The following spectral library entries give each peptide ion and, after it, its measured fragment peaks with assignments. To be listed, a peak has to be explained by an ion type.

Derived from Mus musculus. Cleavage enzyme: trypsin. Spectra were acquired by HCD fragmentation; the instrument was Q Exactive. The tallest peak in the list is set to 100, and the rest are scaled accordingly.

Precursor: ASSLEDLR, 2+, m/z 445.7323
131.082 (27) <a2+>;
159.076 (21) <b2+>;
175.119 (32) <y1+>;
228.098 (22) <b3-H2O+>;
288.203 (100) <y2+>;
403.232 (16) <y3+>;
532.272 (49) <y4+>;
645.358 (25) <y5+>;
732.387 (52) <y6+>;
819.418 (13) <y7+>
How sure: very high, 99%

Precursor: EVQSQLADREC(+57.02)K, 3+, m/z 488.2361
101.072 (40) <imm. Q>;
102.055 (18) <a1+>;
129.103 (40) <y1-H2O+>;
130.086 (15) <y1-NH3+>;
147.113 (14) <y1+>;
198.087 (13) <int(QS-H2O)>;
201.123 (100) <a2+>;
211.108 (31) <b2-H2O+>;
216.097 (63) <int(QS)>;
229.120 (14) <b2+>;
307.143 (37) <y2+>;
339.165 (25) <b3-H2O+>;
389.679 (35) <y6++>;
446.221 (41) <y7++>;
501.737 (31) <y8-NH3++>;
553.767 (53) <y9++>;
592.285 (23) <y4+>;
608.791 (18) <y10-H2O++>;
609.283 (86) <y10-NH3++>;
617.792 (19) <y10++>;
707.315 (23) <y5+>;
778.345 (46) <y6+>
How sure: very high, 99%

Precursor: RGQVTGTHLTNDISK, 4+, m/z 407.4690
101.071 (13) <imm. Q>;
110.072 (54) <imm. H>;
129.103 (100) <y1-H2O+>;
130.086 (44) <y1-NH3+>;
147.113 (57) <y1+>;
214.130 (25) <b2+>;
216.134 (9) <y2-H2O+>;
234.145 (37) <y2+>;
263.143 (7) <b5-NH3++>;
271.656 (10) <b5++>;
296.134 (15) <int(GTH)>;
314.194 (32) <a3+>;
342.189 (84) <b3+>;
347.229 (16) <y3+>;
410.212 (7) <b8-H2O++>;
413.262 (20) <a4+>;
441.257 (23) <b4+>;
464.250 (19) <y8++>;
543.282 (11) <y10++>;
576.295 (16) <y5+>;
593.806 (14) <y11++>;
594.307 (15) <y11++ M+1>;
677.349 (16) <y6+>;
790.430 (20) <y7+>
How sure: very high, 99%

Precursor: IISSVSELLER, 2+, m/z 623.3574
173.129 (4) <int(IS-CO)>;
175.072 (2) <int(SS)>;
175.119 (12) <y1+>;
187.109 (2) <int(SV)>;
199.180 (100) <a2+>;
201.124 (4) <int(IS)>;
227.175 (30) <b2+>;
304.161 (3) <y2+>;
314.206 (4) <b3+>;
330.165 (2) <int(SEL)>;
383.228 (3) <b4-H2O+>;
417.244 (3) <y3+>;
457.750 (2) <y8-H2O++>;
530.331 (6) <y4+>;
659.369 (3) <y5+>;
746.402 (20) <y6+>;
845.478 (6) <y7+>;
932.501 (9) <y8+>;
1001.528 (5) <y9-H2O+>;
1002.510 (3) <y9-NH3+>;
1019.532 (83) <y9+>;
1132.608 (7) <y10+>
How sure: very high, 99%